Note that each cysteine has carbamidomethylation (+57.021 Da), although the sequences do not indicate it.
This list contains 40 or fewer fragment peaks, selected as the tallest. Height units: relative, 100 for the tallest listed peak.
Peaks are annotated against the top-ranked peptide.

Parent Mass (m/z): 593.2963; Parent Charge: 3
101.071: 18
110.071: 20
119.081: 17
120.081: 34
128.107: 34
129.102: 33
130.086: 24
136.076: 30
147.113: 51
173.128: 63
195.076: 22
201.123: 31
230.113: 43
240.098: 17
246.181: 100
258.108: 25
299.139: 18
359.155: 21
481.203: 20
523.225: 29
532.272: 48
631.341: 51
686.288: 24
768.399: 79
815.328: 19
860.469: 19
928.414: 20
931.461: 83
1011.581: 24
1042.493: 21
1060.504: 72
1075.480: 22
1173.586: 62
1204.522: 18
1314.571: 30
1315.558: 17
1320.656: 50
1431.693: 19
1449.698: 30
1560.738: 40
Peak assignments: 147.113 = y1 +K; 246.181 = y2 +V; 532.272 = y5 +NGD; 631.341 = y6 +V; 768.399 = y7 +H; 931.461 = y8 +Y; 1060.504 = y9 +E; 1173.586 = y10 +L; 1320.656 = y11 +F; 1449.698 = y12 +E; 201.123 = b2 +VT; 129.102 = y1-H2O; 130.086 = y1-NH3; 1042.493 = y9-H2O; 1431.693 = y12-H2O; 1560.738 = y13-NH3; 173.128 = a2; 230.113 = int. TQ; 240.098 = int. QE-H2O; 258.108 = int. QE; 359.155 = int. TQE; 101.071 = Imm-Q; 110.071 = Imm-H; 120.081 = Imm-F; 136.076 = Imm-Y
Hits: {"VTQEFLEYHVNGDVK": "99%"}
Chemical formula: C80H120N20O26
Precursor error: -0.7 ppm
Share of listed intensity explained: 76%
Bond coverage: 11 of 14
Observed mass: 1776.867 Da
Order not shown by the fragments: V1-T2, N11-D13

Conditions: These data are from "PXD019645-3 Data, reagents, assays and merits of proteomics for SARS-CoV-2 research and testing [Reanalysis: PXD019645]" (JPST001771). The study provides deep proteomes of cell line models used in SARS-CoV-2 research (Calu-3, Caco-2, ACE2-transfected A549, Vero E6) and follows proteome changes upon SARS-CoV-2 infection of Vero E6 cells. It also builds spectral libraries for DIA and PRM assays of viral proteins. Conditions of this sample: material: cells. Digest: trypsin. Instrument of acquisition: Orbitrap Fusion Lumos.